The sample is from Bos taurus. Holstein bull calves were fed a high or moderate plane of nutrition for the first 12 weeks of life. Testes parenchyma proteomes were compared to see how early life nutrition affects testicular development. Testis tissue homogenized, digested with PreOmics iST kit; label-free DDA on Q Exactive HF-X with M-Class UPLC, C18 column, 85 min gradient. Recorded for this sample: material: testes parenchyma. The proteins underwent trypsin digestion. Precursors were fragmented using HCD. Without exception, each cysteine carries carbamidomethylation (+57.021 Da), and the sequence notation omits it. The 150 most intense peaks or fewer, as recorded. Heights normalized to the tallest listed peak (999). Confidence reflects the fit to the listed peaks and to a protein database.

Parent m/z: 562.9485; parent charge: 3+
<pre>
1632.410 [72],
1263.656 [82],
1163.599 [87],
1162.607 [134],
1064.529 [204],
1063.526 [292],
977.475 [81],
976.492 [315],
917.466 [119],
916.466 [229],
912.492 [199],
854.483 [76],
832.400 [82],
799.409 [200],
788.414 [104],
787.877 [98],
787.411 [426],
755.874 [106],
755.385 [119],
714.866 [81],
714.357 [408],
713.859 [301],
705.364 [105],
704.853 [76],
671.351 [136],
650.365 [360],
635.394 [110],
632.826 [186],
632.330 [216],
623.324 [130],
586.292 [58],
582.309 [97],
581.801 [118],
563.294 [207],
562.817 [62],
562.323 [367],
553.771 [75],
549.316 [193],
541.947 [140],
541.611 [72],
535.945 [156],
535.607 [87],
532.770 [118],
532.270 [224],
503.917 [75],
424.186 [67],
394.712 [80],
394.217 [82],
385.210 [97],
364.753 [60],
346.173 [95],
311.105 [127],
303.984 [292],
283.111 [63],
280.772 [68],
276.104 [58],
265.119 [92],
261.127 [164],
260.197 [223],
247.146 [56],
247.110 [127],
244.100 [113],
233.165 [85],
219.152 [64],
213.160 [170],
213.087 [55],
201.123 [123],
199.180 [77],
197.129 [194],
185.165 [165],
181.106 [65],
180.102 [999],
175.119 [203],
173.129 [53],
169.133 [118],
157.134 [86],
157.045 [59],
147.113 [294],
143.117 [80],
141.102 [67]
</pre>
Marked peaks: y1 = 175.12, b2-64 = 197.13, b2 = 261.13, y6-18^2 = 385.21, y6^2 = 394.22, b3 = 424.19, y8^2 = 532.27, y8^2 isotope = 532.77, y4 = 549.32, y9^2 = 581.80, y10-18^2 = 623.32, y10^2 = 632.33, y5 = 650.37, y11-18^2 = 704.85, y11^2 = 713.86, y11^2 isotope = 714.36, y6 = 787.41, y6 isotope = 788.41, y7 = 916.47, y7 isotope = 917.47, y8 = 1063.53, y8 isotope = 1064.53, y9 = 1162.61, y10 = 1263.66
ID: IM(+15.99)YTVFEHTFQVR - 99%
PTMs: oxidation on M2
Share of listed intensity explained: 38%
Bonds covered: 9 of 12
Precursor neutral mass: 1685.824 Da